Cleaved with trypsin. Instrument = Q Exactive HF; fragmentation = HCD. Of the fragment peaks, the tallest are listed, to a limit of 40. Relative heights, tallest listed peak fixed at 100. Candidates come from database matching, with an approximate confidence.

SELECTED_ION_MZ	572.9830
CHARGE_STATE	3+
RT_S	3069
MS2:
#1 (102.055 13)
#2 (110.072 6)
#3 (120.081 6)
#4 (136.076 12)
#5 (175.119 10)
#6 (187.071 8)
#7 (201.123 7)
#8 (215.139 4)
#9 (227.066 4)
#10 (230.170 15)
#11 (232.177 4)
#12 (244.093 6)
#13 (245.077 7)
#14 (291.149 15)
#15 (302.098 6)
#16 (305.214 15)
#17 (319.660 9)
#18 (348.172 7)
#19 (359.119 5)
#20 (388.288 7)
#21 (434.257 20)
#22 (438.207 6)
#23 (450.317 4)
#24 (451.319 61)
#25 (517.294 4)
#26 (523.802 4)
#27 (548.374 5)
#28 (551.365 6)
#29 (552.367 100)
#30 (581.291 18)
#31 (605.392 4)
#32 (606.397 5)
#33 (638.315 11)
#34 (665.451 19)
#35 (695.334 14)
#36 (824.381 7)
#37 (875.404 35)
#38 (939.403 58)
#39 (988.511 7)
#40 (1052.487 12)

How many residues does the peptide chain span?
It contains 10 residues.

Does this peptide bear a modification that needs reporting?
Yes. Reportable: a TMTpro tag on the N-terminus, oxidation on M2 and a TMTpro tag on K10.

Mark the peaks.
552.367 y2
451.319 y1
939.403 b6
875.404 b6-CH4SO
434.257 b1
665.451 y3
581.291 b2
305.214 tag ion
695.334 b4
102.055 immonium E
1052.487 b7
638.315 b3
187.071 int GE
245.077 int ED
824.381 b5
244.093 int GGE
302.098 int GED
359.119 int GGED
227.066 int ED-H2O
517.294 b2-CH4SO
215.139 int IT

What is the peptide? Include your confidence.
#1 [+304.2071]-EM[+15.9949]GGEDLITK[+304.2071] (99%)